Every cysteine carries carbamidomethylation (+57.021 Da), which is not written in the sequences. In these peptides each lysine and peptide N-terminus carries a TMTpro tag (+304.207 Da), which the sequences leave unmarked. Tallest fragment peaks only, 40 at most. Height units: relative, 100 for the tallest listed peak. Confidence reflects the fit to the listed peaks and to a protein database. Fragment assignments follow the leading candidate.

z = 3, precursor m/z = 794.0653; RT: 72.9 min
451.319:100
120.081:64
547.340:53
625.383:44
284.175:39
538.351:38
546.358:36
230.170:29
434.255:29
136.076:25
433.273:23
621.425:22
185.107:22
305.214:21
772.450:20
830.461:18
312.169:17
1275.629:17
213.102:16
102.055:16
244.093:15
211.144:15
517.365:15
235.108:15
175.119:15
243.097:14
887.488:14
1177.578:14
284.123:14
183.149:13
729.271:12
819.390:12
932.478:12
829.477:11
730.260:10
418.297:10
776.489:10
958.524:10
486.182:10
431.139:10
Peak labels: 102.055 (immonium E), 120.081 (immonium F), 183.149 (internal-LP-CO), 211.144 (internal-LP), 235.108 (internal-FS), 244.093 (internal-DQ), 284.123 (internal-PGE), 305.214 (cleaved tag), 434.255 (b1), 451.319 (y1), 486.182 (internal-PGESD), 538.351 (y2), 547.340 (b2), 625.383 (y3), 772.450 (y4), 830.461 (b5)
Best match: Q(deam)LPGESDQDFADFSSK
Estimated confidence: 0.50
Other candidates: QLPGESDQ(deam)DFADFSSK 0.35; QLPGESDQDFADFSSK selected as M+1 0.10
Measured neutral mass: 2379.174 Da

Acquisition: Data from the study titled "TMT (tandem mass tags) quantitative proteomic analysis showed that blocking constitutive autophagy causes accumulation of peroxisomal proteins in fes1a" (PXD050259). Sample species: Arabidopsis thaliana. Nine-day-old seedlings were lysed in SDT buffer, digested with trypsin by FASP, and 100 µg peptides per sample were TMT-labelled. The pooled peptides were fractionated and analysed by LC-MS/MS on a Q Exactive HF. The sample: material: seedlings; medium: MS solid medium. Peptides were produced with trypsin as the protease. Acquisition: HCD on Q Exactive HF.